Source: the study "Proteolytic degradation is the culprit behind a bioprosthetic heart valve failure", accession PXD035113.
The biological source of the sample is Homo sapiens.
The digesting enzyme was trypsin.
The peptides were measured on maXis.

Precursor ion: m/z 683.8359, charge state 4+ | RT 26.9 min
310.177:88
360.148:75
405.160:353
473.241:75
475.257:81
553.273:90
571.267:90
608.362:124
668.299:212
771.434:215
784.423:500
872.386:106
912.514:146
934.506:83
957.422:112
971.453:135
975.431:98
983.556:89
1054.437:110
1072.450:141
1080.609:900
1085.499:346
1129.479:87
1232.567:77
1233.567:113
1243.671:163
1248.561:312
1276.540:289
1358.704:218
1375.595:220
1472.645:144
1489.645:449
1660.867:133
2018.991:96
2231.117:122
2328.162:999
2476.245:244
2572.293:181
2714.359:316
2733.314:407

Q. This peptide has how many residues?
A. Peptide length = 23 residues.

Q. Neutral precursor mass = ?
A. Result 2731.314 Da; calc: (m/z − 1.00728) × 4.

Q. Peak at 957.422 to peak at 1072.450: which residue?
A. For a gap of 115.028, the match is asparagine (N) with deamidation, with residue mass 115.027.

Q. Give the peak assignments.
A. y2 (310.177), y3 (473.241), y6 (784.423), y7 (912.514), y8 (983.556), y9 (1080.609), y10 (1243.671), y14 (1660.867), y19 (2231.117), y20 (2328.162), y22 (2572.293), b3 (405.160), b8 (957.422), b9 (1072.450), b10 (1129.479), b11 (1276.540), b12 (1375.595), b13 (1489.645), b9-18 (1054.437), b13-17 (1472.645), internal PTLY (475.257), internal PSRPD (553.273), internal PSRPDN[+0.9840] (668.299)

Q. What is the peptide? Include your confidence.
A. C[+57.0215]PFPSRPDN[+0.9840]GFVNYPAKPTLYYK (prob. 0.98)

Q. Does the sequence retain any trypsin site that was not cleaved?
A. Zero.